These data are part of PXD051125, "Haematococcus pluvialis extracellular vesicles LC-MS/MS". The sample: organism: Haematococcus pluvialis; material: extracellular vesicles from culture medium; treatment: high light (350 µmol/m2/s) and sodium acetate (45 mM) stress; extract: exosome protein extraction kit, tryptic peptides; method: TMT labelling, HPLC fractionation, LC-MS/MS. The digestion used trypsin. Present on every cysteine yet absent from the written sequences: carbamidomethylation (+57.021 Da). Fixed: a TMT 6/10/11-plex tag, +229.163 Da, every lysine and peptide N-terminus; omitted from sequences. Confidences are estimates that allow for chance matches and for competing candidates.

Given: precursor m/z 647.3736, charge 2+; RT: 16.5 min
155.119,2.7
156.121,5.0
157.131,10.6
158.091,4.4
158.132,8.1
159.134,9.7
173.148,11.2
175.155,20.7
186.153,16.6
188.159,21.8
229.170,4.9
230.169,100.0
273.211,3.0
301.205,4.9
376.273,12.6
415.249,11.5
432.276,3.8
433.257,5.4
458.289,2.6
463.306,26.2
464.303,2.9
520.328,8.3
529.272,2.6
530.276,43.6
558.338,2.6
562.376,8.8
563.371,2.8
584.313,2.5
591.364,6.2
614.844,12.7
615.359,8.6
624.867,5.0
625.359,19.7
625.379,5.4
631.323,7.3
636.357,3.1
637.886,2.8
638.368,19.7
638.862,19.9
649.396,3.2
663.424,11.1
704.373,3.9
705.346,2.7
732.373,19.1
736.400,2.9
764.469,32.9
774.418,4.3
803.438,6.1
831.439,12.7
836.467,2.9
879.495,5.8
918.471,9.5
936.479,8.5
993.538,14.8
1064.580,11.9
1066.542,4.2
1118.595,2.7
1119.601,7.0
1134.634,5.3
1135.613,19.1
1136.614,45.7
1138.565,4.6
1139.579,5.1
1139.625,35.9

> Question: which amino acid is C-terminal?
Lysine, i.e. K.

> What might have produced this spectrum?
ANDTTVSK
Probability correct: 99%

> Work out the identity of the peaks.
376.273	y1
463.306	y2
562.376	y3
663.424	y4
764.469	y5
879.495	y6
993.538	y7
301.205	b1
415.249	b2
530.276	b3
631.323	b4
732.373	b5
831.439	b6
918.471	b7
273.211	a1
704.373	a5
638.368	p-H2O++
638.862	p-NH3++
230.169	cleaved tag

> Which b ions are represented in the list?
b1, b2, b3, b4, b5, b6 and b7.

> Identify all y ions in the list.
y1, y2, y3, y4, y5, y6 and y7.